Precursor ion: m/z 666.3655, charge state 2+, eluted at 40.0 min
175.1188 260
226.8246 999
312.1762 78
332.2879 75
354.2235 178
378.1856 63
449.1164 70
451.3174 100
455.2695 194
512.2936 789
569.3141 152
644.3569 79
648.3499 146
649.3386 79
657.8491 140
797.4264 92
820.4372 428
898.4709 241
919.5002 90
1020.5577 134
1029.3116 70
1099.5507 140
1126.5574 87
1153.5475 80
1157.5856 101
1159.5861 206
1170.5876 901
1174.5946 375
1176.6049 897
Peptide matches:
1. [TMTpro]-ETLGDVTHR [firm]
Monoisotopic mass: 1330.7166 Da; Bond coverage: 6 of 8; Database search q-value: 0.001; Observed mass: 1330.716 Da
Matched peaks: 175.1188: y1; 312.1762: y2; 512.2936: y4; 657.8491: prec-NH3++; 797.4264: y7; 820.4372: b5; 898.4709: y8; 919.5002: b6; 1020.5577: b7

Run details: Proteolytic enzyme: trypsin. These spectra were measured on Orbitrap Fusion Lumos.